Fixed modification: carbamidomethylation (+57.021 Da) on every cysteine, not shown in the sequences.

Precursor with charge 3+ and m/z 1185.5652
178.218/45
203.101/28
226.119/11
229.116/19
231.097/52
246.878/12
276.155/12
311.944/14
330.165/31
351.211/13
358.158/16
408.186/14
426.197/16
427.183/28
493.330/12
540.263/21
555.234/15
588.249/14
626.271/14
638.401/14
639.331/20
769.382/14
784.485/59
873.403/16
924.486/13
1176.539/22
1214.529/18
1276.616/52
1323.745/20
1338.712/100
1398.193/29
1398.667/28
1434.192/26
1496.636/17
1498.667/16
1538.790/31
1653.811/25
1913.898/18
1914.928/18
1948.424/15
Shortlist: {"TEVEETAGSVPAEELVEMDAEPQEAEPAKELVK": "high"}
Modifications: none; Molecular formula: C151H244N36O60S; Theoretical neutral mass: 3553.6869 Da; Share of listed intensity explained: 58%; Protein: A-kinase anchor protein 12 (AKAP12, Q02952); Location: 433-465; Organism: Homo sapiens; Observed mass: 3553.674 Da
What each peak is:
ion	m/z
y7	784.49
y12	1338.71
y14	1538.79
y15	1653.81
y17	1913.90
y23^2+	1276.62
y26^2+	1398.19
b2	231.10
b3	330.17
b5	588.25
a2	203.10
int PQ	226.12
int EV	229.12
int EVE	358.16
int AEPQ	426.20
int PAEEL	540.26
int PQEAE	555.23
int PAEELV	639.33

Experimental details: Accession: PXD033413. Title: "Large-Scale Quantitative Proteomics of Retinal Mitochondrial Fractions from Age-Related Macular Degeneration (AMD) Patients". Organism of origin: Homo sapiens. The protease used was trypsin. What were the spectra measured on? Orbitrap Fusion Lumos.